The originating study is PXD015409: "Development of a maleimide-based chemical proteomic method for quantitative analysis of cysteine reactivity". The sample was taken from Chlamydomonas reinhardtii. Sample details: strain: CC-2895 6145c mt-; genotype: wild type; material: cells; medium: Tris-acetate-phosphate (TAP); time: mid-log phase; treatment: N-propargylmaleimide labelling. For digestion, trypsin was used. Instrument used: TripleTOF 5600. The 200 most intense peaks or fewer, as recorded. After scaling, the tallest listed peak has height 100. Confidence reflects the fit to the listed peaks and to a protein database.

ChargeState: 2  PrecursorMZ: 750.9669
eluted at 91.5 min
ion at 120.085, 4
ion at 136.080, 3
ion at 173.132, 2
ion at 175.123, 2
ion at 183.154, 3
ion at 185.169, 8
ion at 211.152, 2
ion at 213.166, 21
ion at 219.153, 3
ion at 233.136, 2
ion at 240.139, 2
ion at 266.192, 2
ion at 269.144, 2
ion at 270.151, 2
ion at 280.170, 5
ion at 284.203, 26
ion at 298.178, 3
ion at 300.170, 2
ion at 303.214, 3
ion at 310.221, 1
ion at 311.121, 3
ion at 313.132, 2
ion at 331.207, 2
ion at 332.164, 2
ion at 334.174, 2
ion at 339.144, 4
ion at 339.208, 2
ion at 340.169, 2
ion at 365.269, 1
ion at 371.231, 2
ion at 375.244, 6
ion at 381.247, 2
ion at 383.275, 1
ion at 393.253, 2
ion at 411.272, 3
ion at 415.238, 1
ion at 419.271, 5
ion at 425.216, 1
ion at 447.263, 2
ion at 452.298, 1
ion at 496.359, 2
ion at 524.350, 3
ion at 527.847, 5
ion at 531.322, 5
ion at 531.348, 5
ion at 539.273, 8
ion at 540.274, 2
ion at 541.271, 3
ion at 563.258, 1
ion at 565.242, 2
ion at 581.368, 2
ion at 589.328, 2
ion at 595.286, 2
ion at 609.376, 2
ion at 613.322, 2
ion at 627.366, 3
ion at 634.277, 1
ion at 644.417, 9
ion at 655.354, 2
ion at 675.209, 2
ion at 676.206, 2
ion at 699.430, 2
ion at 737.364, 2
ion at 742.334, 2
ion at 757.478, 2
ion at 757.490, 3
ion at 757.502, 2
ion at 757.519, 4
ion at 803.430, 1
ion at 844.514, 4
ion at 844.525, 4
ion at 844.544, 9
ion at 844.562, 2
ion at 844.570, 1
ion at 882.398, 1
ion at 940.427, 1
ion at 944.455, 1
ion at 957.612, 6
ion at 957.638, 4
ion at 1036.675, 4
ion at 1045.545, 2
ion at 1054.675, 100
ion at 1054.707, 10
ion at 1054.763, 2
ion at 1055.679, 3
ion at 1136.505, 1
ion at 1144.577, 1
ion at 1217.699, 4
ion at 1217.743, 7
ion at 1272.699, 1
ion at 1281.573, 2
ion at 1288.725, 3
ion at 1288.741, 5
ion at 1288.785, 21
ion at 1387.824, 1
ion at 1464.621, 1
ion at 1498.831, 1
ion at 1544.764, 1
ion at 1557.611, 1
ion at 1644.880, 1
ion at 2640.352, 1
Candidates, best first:
- LVAYPLSLLGVSIR | 0.99
Modifications: none | Precursor error: +7.8 ppm | Explained intensity: 46% | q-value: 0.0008 | Source protein: Isocitrate lyase (CHLRE_03g149250v5, A0A2K3DVM0) | Position in protein: 285-298 | Protein's organism: Chlamydomonas reinhardtii | Measured neutral mass: 1499.919 Da
Ion assignments:
1054.675  y10
284.203  b3
644.417  y6
185.169  a2
1217.743  y11
957.612  y9
531.322  y5
1288.741  y12
1036.675  y10-H2O
844.525  y8
1055.679  y10 13C
757.490  y7
298.178  internal-PLS
581.368  internal-PLSLLG
609.376  y11^2
175.123  y1
447.263  b4
332.164  internal-AYP
266.192  b3-H2O
371.231  internal-SLLG
1387.824  y13